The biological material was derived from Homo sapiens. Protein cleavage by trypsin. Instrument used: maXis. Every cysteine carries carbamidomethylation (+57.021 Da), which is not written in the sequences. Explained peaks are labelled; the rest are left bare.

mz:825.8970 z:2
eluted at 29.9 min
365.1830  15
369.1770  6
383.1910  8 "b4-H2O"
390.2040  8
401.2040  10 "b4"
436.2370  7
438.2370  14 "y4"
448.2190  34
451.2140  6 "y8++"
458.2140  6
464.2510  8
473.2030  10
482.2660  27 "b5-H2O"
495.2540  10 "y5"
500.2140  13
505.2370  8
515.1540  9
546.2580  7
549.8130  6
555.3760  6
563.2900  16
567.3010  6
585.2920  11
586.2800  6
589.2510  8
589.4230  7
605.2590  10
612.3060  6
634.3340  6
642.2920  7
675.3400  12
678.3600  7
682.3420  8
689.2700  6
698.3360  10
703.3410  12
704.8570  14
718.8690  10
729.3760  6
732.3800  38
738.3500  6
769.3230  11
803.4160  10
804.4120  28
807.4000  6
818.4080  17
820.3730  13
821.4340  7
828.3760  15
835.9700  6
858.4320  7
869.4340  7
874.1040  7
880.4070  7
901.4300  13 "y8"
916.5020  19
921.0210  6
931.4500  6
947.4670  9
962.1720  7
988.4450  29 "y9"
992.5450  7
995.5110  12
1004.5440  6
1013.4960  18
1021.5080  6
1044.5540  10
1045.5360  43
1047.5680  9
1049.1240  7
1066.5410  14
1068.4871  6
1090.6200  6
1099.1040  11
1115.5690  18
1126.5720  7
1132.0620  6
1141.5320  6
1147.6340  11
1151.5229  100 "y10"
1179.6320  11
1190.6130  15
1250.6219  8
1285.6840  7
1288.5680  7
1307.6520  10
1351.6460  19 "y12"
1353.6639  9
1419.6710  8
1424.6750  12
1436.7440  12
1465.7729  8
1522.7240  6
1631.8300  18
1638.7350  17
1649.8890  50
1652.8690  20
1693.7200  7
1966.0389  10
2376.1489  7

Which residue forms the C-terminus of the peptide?
K (lysine).

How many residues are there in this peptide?
15 residues in total.

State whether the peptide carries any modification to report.
The answer is no.

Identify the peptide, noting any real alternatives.
EGITVYSMQFGGYAK
Match probability: 0.99
Looks chimeric with: SVMDATQIAGLNCLR (2+), giving b6 605.2590, y6 732.3800, y7 803.4160, y8 916.5020